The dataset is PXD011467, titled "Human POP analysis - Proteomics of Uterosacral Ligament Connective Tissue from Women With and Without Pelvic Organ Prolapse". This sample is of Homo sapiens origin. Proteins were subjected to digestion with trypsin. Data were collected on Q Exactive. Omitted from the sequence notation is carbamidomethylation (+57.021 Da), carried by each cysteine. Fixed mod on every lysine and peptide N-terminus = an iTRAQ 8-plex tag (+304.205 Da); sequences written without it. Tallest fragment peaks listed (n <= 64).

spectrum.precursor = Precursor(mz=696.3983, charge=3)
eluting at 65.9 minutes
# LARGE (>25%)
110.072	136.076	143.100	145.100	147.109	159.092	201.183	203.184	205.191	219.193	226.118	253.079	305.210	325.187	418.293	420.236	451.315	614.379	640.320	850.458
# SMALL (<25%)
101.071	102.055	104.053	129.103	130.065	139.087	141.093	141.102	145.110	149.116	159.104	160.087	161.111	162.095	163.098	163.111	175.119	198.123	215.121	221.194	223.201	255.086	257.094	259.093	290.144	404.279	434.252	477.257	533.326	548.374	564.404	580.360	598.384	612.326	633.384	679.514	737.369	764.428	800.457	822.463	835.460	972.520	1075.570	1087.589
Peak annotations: 451.32 is y1 +K, 614.38 is y2 +Y, 800.46 is y3 +W, 420.24 is b1 +N(+0.98), 477.26 is b2 +G, 640.32 is b3 +Y, 737.37 is b4 +P, 850.46 is b5 +I, 1075.57 is b7 +PQ, 612.33 is a3, 822.46 is a5, 325.19 is PQV internal, 101.07 is Q immonium, 136.08 is Y immonium, 159.09 is W immonium, 305.21 is cleaved tag
Likeliest peptide: N(+0.98)GYPIPQVIWYK
Assignment confidence: almost certain
Not ruled out: none close
Modified residues: deamidation on N1 | Formula: C87[13C]14H151N21[15N]2O24 | Precursor mass error: +0.9 ppm | Matched intensity: 37% | Backbone bonds with an ion: 9 of 11